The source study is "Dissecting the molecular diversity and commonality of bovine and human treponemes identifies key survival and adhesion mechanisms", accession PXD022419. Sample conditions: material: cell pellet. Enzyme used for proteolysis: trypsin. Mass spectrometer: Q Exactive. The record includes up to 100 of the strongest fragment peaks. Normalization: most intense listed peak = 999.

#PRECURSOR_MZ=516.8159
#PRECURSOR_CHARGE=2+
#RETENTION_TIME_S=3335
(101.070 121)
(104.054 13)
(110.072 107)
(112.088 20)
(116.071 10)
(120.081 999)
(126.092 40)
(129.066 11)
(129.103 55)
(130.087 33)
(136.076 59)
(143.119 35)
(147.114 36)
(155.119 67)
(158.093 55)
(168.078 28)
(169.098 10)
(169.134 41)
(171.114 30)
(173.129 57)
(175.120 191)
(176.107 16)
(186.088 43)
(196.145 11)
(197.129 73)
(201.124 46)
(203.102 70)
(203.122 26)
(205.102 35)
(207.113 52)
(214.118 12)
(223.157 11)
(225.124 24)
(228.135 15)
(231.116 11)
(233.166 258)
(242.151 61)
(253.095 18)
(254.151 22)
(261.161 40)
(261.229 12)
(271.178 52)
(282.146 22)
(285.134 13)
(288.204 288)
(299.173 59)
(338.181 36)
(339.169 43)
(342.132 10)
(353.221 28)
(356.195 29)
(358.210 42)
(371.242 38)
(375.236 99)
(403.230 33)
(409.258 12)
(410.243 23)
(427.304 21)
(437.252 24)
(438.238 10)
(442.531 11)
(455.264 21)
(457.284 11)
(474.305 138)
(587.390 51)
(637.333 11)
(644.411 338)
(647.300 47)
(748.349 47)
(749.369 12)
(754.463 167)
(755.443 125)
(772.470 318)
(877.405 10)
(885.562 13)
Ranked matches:
1. FLQGIVSLR 99%
PTMs: none | Chemical formula: C48H81N13O12 | Calculated monoisotopic mass: 1031.6128 Da | Source protein: Magnesium transporter MgtE (mgtE, A0AAE6M6E6) | Location: 177-185 | Order not shown by the fragments: none
Fragment annotation: 120.081 = imm F | 644.411 = y6 | 772.470 = y7 | 288.204 = y2 | 233.166 = a2 | 175.120 = y1 | 754.463 = y7-H2O | 474.305 = y4 | 755.443 = y7-NH3 | 375.236 = y3 | 299.173 = internal LQG | 173.129 = internal SL-CO | 158.093 = y1-NH3 | 271.178 = y2-NH3 | 587.390 = y5 | 201.124 = internal SL | 186.088 = internal QG | 358.210 = y3-NH3 | 261.161 = b2 | 143.119 = internal GI-CO | 171.114 = internal GI | 112.088 = imm R-NH3 | 885.562 = y8
Likely interfering peptide: QLNVAEFTEDDIR, 3+, precursor 517.26. Ions: 242.151 = b2 | 356.195 = b3 | 403.230 = y3 | 455.264 = b4 | 647.300 = y5 | 748.349 = y6